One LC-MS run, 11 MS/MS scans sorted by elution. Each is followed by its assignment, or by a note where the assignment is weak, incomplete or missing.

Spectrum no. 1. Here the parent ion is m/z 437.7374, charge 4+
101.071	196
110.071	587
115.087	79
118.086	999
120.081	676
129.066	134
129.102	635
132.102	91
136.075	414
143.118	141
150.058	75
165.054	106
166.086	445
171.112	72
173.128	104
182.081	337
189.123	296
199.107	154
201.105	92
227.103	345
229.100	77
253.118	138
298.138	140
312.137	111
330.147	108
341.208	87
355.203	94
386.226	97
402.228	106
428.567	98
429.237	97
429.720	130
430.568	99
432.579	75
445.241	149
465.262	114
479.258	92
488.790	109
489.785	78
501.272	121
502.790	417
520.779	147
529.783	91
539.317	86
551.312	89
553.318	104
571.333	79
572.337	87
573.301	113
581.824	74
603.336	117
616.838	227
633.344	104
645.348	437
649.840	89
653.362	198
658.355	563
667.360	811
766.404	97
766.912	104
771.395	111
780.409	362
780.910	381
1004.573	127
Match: GAIVRQKNHPMTPEAV
Estimated confidence: very likely
Next best: none
Theoretical neutral mass: 1746.9199 Da
Share of listed intensity explained: 45%
Bond coverage: 7 of 15
Species: Homo sapiens
Specificity: one end was not made by the enzyme
Interpreted peaks:
101.071: a2
110.071: immonium H
118.086: y1
129.066: b2
171.112: y2-H2O
189.123: y2
298.138: int. PEA
312.137: int. PMT-H2O
330.147: int. PMT
445.241: b12 3+
502.790: b9 2+
551.312: b10 2+
616.838: b11 2+
658.355: b12-H2O 2+
667.360: b12 2+
771.395: b14-H2O 2+
780.409: b14 2+
780.910: b14 2+ M+1
1004.573: b9

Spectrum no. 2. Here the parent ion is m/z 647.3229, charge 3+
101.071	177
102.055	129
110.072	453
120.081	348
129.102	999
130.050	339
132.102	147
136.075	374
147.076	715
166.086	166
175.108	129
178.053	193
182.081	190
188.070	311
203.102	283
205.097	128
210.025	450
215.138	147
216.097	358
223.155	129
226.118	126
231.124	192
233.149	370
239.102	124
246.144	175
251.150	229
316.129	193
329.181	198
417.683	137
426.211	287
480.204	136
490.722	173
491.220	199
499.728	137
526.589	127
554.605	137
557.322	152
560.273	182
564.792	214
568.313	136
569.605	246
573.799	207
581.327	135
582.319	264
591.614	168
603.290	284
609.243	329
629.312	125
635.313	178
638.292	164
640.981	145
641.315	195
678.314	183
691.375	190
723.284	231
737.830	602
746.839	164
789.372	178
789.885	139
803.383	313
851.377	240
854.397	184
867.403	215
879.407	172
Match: RYC(+57.02)ENKFNDKHITTL at M+1
Estimated confidence: near certain
Next best: none
Theoretical neutral mass: 1937.9418 Da
Share of listed intensity explained: 34%
Bond coverage: 10 of 14
Species: Homo sapiens
Interpreted peaks:
102.055: immonium E
110.072: immonium H
120.081: immonium F
132.102: y1
136.075: immonium Y
215.138: y2-H2O
233.149: y2
417.683: b6-NH3 2+
480.204: b3
490.722: b7-H2O 2+
491.220: b7-NH3 2+
499.728: b7 2+
609.243: b4
640.981: parent-H2O 3+
641.315: parent-NH3 3+
678.314: b10 2+
723.284: b5
737.830: b11-H2O 2+
746.839: b11 2+
803.383: b12 2+
851.377: b6

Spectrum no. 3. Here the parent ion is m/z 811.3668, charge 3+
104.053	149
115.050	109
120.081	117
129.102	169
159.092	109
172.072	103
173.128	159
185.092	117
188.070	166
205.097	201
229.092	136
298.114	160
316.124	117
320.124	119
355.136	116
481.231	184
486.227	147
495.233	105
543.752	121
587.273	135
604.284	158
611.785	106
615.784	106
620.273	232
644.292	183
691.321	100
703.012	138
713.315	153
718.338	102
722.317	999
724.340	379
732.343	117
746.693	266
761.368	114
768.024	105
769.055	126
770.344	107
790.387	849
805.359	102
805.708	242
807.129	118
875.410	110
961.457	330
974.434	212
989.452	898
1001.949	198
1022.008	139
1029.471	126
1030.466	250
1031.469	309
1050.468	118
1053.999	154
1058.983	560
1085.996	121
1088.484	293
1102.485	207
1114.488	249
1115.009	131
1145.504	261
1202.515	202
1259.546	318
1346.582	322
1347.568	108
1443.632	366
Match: GGGGSGGGGR(+28.03)GGFPSGGGGGGGQQRAGDW
Estimated confidence: likely
Next best: none
Interpreted peaks:
115.050: b2
120.081: immonium F
159.092: immonium W
172.072: b3
185.092: int. PS
205.097: y1
229.092: b4
298.114: b5-H2O
316.124: b5
320.124: y2
355.136: b6-H2O
486.227: b13-H2O 2+
495.233: b13 2+
543.752: b14 2+
587.273: b15 2+
604.284: y5
615.784: b16 2+
644.292: b17 2+
713.315: y16-H2O 2+
722.317: y16 2+
732.343: y6
805.359: parent-H2O 3+
961.457: a13
974.434: y9
989.452: b13
1001.949: y22 2+
1030.466: y23 2+
1031.469: y10
1050.468: y24-NH3 2+
1058.983: y24 2+
1088.484: y11
1102.485: y25 2+
1114.488: b28 2+
1145.504: y12
1202.515: y13
1259.546: y14
1346.582: y15
1443.632: y16

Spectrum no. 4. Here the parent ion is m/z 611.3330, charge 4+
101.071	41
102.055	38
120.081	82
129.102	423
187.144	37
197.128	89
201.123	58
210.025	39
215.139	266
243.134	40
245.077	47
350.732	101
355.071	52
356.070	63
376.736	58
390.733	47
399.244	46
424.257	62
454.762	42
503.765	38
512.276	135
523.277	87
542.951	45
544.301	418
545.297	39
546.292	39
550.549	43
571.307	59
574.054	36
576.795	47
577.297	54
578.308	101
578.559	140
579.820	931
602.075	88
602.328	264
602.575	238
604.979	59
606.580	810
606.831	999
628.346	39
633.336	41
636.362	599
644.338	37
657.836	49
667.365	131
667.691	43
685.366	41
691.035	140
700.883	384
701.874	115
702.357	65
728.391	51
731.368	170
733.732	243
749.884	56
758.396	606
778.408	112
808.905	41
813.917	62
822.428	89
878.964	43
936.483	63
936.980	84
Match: ELKAKDLQDELAGNSEQRKRL at M+1
Estimated confidence: near certain
Next best: none
Theoretical neutral mass: 2440.3034 Da
Share of listed intensity explained: 69%
Bond coverage: 11 of 20
Species: Homo sapiens
Interpreted peaks:
101.071: immonium Q
102.055: a1
215.139: a2
243.134: b2
245.077: int. DE
350.732: y5 2+
390.733: b7-H2O 2+
424.257: b4-H2O
454.762: b8-H2O 2+
512.276: b9-H2O 2+
544.301: y9 2+
550.549: y19 4+
571.307: y10-NH3 2+
576.795: b10-H2O 2+
577.297: b10-H2O 2+ M+1
579.820: y10 2+
606.580: parent-H2O 4+
606.831: parent-NH3 4+
633.336: b11-H2O 2+
636.362: y11 2+
691.035: y18 3+
700.883: y12 2+
733.732: y19 3+
749.884: y13-NH3 2+
758.396: y13 2+
813.917: y14-NH3 2+
822.428: y14 2+
878.964: y15 2+
936.483: y16 2+
936.980: y16 2+ M+1

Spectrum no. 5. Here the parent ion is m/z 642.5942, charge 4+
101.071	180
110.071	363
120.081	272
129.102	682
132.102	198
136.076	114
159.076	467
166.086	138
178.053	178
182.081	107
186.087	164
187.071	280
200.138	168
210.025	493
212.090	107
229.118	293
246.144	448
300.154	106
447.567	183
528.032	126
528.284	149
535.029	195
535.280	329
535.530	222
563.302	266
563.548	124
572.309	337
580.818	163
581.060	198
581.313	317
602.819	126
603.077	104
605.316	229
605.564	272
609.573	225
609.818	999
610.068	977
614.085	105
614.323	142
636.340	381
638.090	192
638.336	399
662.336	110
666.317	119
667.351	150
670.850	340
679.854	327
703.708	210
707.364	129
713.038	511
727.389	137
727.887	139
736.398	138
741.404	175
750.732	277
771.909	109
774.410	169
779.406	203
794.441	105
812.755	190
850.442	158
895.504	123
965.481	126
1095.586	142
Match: DATKARLASTQQSLAEKEAHLANL at M+1
Estimated confidence: near certain
Next best: none
Theoretical neutral mass: 2565.3511 Da
Share of listed intensity explained: 41%
Bond coverage: 12 of 23
Species: Homo sapiens
Interpreted peaks:
101.071: immonium Q
110.071: immonium H
132.102: y1
159.076: a2
187.071: b2
229.118: y2-NH3
246.144: y2
300.154: y3-NH3
563.302: b11-H2O 2+
572.309: b11 2+
636.340: b12 2+
638.090: parent-NH3 4+
638.336: parent-NH3 4+ M+1
667.351: b19 3+
670.850: b13-H2O 2+
679.854: b13 2+
713.038: b20 3+
727.389: b14-H2O 2+
727.887: b14-NH3 2+
736.398: b14 2+
750.732: b21 3+
771.909: b15 2+
774.410: b22 3+
895.504: y8
1095.586: y10

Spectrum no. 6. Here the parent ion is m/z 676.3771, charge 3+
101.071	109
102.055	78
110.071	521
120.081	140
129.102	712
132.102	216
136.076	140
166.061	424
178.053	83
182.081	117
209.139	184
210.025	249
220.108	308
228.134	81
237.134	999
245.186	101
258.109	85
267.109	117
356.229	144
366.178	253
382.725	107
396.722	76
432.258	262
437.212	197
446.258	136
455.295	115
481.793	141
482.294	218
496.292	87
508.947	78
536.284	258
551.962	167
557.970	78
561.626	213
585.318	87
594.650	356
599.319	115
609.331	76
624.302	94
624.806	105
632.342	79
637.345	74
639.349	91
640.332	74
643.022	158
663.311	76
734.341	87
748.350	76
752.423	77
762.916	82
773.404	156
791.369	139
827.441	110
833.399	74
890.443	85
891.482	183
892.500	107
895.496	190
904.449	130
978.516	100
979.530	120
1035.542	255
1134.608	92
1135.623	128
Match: VHEAVKAGVVGPELHEQLL at M+2
Estimated confidence: near certain
Next best: none
Theoretical neutral mass: 2024.1055 Da
Share of listed intensity explained: 38%
Bond coverage: 12 of 18
Species: Homo sapiens
Interpreted peaks:
101.071: immonium Q
102.055: immonium E
110.071: immonium H
132.102: y1
209.139: a2
228.134: int. AGV
237.134: b2
245.186: y2
356.229: int. VKAG
366.178: b3
396.722: b8 2+
437.212: b4
446.258: b9 2+
536.284: b5
637.345: b13 2+
639.349: y5
734.341: int. PELHEQ
752.423: y6
978.516: y8
1035.542: y9
1134.608: y10

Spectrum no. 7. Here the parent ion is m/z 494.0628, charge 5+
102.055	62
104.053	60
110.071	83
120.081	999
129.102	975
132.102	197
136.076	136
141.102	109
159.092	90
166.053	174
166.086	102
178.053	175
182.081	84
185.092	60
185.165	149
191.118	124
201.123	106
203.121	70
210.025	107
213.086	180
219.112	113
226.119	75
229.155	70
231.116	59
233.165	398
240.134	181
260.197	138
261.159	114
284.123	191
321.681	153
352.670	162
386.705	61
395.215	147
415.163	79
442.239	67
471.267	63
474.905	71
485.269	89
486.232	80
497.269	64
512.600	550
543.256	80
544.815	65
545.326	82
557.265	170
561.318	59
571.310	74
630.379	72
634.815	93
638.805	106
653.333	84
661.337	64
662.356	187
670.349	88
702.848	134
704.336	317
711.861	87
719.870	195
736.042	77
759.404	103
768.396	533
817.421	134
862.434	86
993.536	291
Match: IFANKQDLPDAMKPHEIQEKL at M+1
Estimated confidence: near certain
Next best: none
Theoretical neutral mass: 2464.2784 Da
Share of listed intensity explained: 52%
Bond coverage: 10 of 20
Species: Homo sapiens
Interpreted peaks:
102.055: immonium E
104.053: immonium M
110.071: immonium H
120.081: immonium F
132.102: y1
185.092: int. PD-CO
191.118: int. FA-CO
213.086: int. PD
219.112: int. FA
233.165: a2
260.197: y2
261.159: b2
284.123: int. PDA
415.163: int. PDAM
442.239: int. ANKQ
485.269: int. KQDL
486.232: int. NKQD
497.269: y8 2+
512.600: y13 3+
543.256: int. PDAMK
561.318: y9 2+
630.379: y5
662.356: y11 2+
719.870: y12 2+
736.042: b19 3+
768.396: y13 2+
817.421: b7
993.536: y8

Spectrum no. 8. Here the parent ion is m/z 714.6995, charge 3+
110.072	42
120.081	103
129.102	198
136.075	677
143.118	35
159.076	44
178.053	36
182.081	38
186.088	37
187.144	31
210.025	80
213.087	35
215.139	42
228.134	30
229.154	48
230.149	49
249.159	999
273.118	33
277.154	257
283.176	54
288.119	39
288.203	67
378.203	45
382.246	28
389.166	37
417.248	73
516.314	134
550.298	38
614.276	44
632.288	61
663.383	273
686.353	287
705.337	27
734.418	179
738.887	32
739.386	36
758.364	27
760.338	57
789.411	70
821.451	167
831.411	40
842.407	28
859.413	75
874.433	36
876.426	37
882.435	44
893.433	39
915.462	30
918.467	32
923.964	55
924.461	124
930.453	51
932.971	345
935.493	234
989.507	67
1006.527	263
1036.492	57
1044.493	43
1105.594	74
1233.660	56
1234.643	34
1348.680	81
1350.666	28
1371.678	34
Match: YITGETKDQVANSAFVERL at M+1
Estimated confidence: near certain
Next best: none
Theoretical neutral mass: 2140.0800 Da
Share of listed intensity explained: 75%
Bond coverage: 16 of 18
Species: Homo sapiens
Interpreted peaks:
120.081: immonium F
136.075: immonium Y
159.076: int. TG
186.088: int. AN
187.144: int. IT-CO
215.139: int. IT
228.134: int. QV
230.149: int. TK
249.159: a2
273.118: int. ANS
277.154: b2
288.119: int. TGE
288.203: y2
378.203: b3
389.166: int. TGET
417.248: y3
516.314: y4
663.383: y5
734.418: y6
738.887: y13 2+
739.386: y13 2+ M+1
789.411: y14 2+
821.451: y7
882.435: y16 2+
918.467: y8-NH3
923.964: y17-H2O 2+
924.461: y17-NH3 2+
932.971: y17 2+
935.493: y8
989.507: y18 2+
1006.527: y9
1036.492: b9
1105.594: y10
1233.660: y11
1348.680: y12

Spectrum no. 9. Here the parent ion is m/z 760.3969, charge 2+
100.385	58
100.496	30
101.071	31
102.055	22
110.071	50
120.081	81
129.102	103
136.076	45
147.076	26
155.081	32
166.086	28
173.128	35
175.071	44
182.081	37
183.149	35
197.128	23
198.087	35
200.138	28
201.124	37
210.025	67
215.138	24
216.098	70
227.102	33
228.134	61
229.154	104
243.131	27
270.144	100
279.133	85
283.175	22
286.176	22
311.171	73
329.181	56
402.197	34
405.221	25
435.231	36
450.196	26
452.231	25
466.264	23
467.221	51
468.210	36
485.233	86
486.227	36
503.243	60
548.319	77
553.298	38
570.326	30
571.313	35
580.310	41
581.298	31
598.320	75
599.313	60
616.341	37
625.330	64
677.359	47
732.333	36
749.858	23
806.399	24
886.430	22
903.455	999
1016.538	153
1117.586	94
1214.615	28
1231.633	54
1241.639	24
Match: SSLNTLPEELRPY at M+1
Estimated confidence: near certain
Next best: none
Theoretical neutral mass: 1517.7726 Da
Share of listed intensity explained: 69%
Bond coverage: 11 of 12
Species: Homo sapiens
Interpreted peaks:
102.055: immonium E
136.076: immonium Y
147.076: a2
173.128: int. SL-CO
175.071: b2
182.081: y1
197.128: int. TL-H2O
198.087: int. NT-H2O
200.138: int. LN-CO
201.124: int. SL
215.138: int. TL
216.098: int. NT
227.102: int. PE
228.134: int. LN
243.131: int. EL
270.144: b3-H2O
279.133: y2
311.171: int. LNT-H2O
329.181: int. LNT
402.197: b4
435.231: y3
452.231: y7 2+
485.233: b5-H2O
503.243: b5
548.319: y4
598.320: b6-H2O
625.330: int. PEELR
677.359: y5
806.399: y6
886.430: y7-NH3
903.455: y7
1016.538: y8
1117.586: y9
1231.633: y10

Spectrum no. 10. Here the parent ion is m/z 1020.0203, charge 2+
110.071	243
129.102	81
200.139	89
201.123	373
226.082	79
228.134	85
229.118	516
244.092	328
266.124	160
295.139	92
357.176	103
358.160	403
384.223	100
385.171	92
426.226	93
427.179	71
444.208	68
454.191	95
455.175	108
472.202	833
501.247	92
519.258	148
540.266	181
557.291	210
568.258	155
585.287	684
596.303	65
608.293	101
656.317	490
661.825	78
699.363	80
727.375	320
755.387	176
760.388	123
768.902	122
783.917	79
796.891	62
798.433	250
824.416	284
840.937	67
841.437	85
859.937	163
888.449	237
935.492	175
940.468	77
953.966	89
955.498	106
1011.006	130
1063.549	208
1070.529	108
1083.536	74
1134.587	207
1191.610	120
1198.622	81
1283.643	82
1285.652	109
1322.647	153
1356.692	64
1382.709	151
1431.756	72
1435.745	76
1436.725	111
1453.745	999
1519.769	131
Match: DLENLPASKDSIVHQAGML at M+1
Estimated confidence: near certain
Next best: none
Theoretical neutral mass: 2037.0201 Da
Share of listed intensity explained: 79%
Bond coverage: 16 of 18
Species: Homo sapiens
Interpreted peaks:
110.071: immonium H
200.139: int. NL-CO
201.123: a2
226.082: int. EN-H2O
228.134: int. NL
229.118: b2
244.092: int. EN
266.124: int. HQ
357.176: int. LEN
358.160: b3
384.223: int. PASK
444.208: a4
454.191: b4-H2O
455.175: b4-NH3
472.202: b4
519.258: y5
557.291: a5
568.258: b5-NH3
585.287: b5
656.317: y6
727.375: y14 2+
755.387: y7
760.388: b14 2+
783.917: y15 2+
824.416: b15 2+
840.937: y16 2+
841.437: y16 2+ M+1
859.937: b16 2+
888.449: b17 2+
953.966: b18 2+
955.498: y9
1011.006: parent-NH3 2+
1070.529: y10
1083.536: b10
1198.622: y11
1283.643: b12
1285.652: y12
1356.692: y13
1382.709: b13
1435.745: y14-H2O
1436.725: y14-NH3
1453.745: y14
1519.769: b14

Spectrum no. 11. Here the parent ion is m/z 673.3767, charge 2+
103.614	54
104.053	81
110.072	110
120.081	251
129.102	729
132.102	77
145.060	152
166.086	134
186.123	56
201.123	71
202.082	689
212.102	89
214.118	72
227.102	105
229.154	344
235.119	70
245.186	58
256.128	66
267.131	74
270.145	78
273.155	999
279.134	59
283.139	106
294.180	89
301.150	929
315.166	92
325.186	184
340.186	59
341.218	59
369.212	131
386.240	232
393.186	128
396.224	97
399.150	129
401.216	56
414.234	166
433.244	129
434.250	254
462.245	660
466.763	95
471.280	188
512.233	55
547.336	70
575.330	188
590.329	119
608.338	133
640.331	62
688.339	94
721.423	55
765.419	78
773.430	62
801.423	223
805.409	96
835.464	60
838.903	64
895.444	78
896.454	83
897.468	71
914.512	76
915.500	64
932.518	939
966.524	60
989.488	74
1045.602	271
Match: SGGVLPNIHPELL
Estimated confidence: near certain
Next best: none
Theoretical neutral mass: 1344.7402 Da
Share of listed intensity explained: 59%
Bond coverage: 10 of 12
Species: Homo sapiens
Specificity: one end was not made by the enzyme
Interpreted peaks:
110.072: immonium H
132.102: y1
145.060: b2
202.082: b3
214.118: int. GGV
245.186: y2
273.155: a4
283.139: b4-H2O
301.150: b4
325.186: int. LPN
340.186: int. PEL
386.240: a5
396.224: b5-H2O
414.234: b5
462.245: int. PNIH
466.763: y8 2+
471.280: y4
590.329: y5-H2O
608.338: y5
688.339: int. PNIHPE
721.423: y6
835.464: y7
914.512: y8-H2O
915.500: y8-NH3
932.518: y8
1045.602: y9

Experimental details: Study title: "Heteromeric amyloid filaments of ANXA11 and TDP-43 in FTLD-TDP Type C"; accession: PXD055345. Source organism: Homo sapiens. Sample details: material: prefrontal cortex, sarkosyl-insoluble filament extract; clinical group: FTLD-TDP type C; extract: sarkosyl-insoluble, chymotrypsin digest; fraction: 4. Digest: chymotrypsin. Recorded with HCD fragmentation (instrument: Q Exactive Plus).